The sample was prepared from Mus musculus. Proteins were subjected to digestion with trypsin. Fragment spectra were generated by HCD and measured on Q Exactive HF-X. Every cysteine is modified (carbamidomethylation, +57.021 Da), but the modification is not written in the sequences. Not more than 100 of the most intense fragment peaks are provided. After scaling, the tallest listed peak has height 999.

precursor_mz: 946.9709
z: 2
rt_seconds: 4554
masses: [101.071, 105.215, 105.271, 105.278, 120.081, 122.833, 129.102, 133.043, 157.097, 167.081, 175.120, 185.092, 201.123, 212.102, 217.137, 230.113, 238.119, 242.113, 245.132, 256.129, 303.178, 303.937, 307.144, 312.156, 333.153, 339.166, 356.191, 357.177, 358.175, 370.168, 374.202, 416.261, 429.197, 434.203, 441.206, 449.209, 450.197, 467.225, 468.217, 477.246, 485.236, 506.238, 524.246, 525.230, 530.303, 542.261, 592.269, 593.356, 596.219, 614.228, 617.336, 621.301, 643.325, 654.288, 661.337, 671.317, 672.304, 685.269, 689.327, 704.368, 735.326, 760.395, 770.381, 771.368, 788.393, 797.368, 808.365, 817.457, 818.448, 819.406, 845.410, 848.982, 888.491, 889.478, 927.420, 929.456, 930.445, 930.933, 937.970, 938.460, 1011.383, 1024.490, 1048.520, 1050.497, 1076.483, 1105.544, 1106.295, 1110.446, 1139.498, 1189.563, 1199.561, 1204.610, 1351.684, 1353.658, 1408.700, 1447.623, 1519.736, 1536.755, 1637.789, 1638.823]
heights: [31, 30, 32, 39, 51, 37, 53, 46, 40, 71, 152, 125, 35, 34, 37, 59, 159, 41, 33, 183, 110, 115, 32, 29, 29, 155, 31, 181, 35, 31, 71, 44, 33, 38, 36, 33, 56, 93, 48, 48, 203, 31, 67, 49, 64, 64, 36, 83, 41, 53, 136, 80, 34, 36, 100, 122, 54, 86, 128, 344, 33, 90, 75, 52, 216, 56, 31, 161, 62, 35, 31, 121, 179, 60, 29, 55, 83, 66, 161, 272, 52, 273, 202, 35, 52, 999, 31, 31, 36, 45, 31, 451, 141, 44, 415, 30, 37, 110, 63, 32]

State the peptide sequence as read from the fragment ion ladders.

The precursor has m/z 946.9709 and charge 2+, which gives a neutral mass of 1891.927 Da.

y fragments, read from the C-terminus, starting with one water and one proton (19.018):
y1 175.120: +156.102 = R
y2 303.178: +128.058 = Q
y3 416.261: +113.083 = L/I
y4 530.303: +114.042 = N
y5 617.336: +87.033 = S
y6 704.368: +87.032 = S
y7 817.457: +113.089 = L/I
y8 888.491: +71.034 = A
y9 1048.520: +160.029 = C(+57.02)
y10 1105.544: +57.024 = G
y11 1204.610: +99.066 = V
y12 1351.684: +147.074 = F
y13 1408.700: +57.016 = G
y14 1536.755: +128.055 = Q
y15 1637.789: +101.034 = T
Taking the last y ion from MH+ leaves 255.15 = a stretch that the mass alone does not identify

The b ions, taken from the N-terminus, build up from a proton (1.007):
b2 185.092: +184.085 = a mass that would fit P + S
b3 256.129: +71.037 = A
b4 357.177: +101.048 = T
b5 485.236: +128.059 = Q
b6 542.261: +57.025 = G
b7 689.327: +147.066 = F
b8 788.393: +99.066 = V
b9 845.410: +57.017 = G
b11 1076.483: +231.073 = a mass that would fit A + C(+57.02)
b12 1189.563: +113.080 = L/I

What the steps support is [gap 184.085]ATQGFVGCALSSNLQR; they leave the rest open. Any L could be I.

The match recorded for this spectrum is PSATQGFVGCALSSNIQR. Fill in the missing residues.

- PS: calculated 184.085, observed 184.085
Its calculated mass is 1891.921 Da, and the precursor gives 1891.927.

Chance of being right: 0.99
Peak labels: 175.120 y1, 303.178 y2, 416.261 y3, 530.303 y4, 617.336 y5, 704.368 y6, 817.457 y7, 888.491 y8, 1048.520 y9, 1105.544 y10, 1204.610 y11, 1351.684 y12, 1408.700 y13, 1536.755 y14, 1637.789 y15, 819.406 y15^2, 185.092 b2, 256.129 b3, 357.177 b4, 485.236 b5, 542.261 b6, 689.327 b7, 788.393 b8, 845.410 b9, 1076.483 b11, 1189.563 b12, 1519.736 y14-NH3, 167.081 b2-H2O, 238.119 b3-H2O, 339.166 b4-H2O, 467.225 b5-H2O, 524.246 b6-H2O, 525.230 b6-NH3, 671.317 b7-H2O, 672.304 b7-NH3, 770.381 b8-H2O, 771.368 b8-NH3, 157.097 a2, 760.395 a8, 937.970 parent-H2O^2, 938.460 parent-NH3^2, 201.123 internal LS, 212.102 internal TQ-H2O, 230.113 internal TQ, 333.153 internal QGF, 356.191 internal NIQ, 358.175 internal ATQG, 434.203 internal TQGF, 101.071 imm. Q, 120.081 imm. F, 133.043 imm. C(cam)